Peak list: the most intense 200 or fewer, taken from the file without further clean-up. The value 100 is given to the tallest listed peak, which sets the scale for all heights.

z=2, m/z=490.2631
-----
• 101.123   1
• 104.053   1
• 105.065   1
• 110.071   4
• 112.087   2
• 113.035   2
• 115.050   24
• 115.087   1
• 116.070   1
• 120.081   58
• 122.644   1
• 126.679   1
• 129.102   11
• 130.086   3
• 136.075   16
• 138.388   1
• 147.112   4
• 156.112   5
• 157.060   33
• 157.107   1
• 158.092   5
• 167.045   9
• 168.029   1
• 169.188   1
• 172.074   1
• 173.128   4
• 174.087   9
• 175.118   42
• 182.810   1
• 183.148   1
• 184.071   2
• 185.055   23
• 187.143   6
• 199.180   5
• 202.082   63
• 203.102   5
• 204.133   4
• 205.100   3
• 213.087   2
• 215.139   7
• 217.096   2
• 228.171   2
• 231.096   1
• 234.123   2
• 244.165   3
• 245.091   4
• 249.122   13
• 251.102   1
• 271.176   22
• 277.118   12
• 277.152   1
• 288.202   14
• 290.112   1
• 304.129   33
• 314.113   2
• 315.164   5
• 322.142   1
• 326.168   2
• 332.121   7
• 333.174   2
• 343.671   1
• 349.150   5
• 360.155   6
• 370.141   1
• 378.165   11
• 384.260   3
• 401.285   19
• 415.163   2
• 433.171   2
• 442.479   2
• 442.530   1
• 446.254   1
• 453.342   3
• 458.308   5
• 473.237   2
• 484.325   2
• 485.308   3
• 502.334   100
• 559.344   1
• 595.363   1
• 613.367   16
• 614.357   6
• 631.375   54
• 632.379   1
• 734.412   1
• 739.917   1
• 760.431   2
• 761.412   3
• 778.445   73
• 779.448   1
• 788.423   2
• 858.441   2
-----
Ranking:
- SNFETIIR (prob. 0.99)
Molecular formula: C43H70N12O14 | Calculated monoisotopic mass: 978.5134 Da | Matched intensity: 71% | Backbone bonds with an ion: 6 of 7 | Stretches of unproven order: S1-N2
Identified fragments: imm(R-NH3) at 112.087; imm(F) at 120.081; y1-H2O at 157.107; y1-NH3 at 158.092; a2 at 174.087; y1 at 175.118; b2-H2O at 184.071; b2-NH3 at 185.055; int(TI-CO) at 187.143; b2 at 202.082; int(ET-CO) at 203.102; int(ET-H2O) at 213.087; int(TI) at 215.139; int(ET) at 231.096; int(FE-CO) at 249.122; y2-NH3 at 271.176; int(FE) at 277.118; y2 at 288.202; b3-NH3 at 332.121; b3 at 349.150; int(FET-H2O) at 360.155; int(FET) at 378.165; y3-NH3 at 384.260; y3 at 401.285; y4-H2O at 484.325; y4-NH3 at 485.308; y4 at 502.334; y5-H2O at 613.367; y5 at 631.375; y5 M+1 at 632.379; y6-H2O at 760.431; y6-NH3 at 761.412; y6 at 778.445; y6 M+1 at 779.448

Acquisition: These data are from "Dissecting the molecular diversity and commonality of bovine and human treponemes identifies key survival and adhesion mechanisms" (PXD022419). Sample details: material: cell pellet. The enzyme used for digestion was trypsin. Instrument: Q Exactive.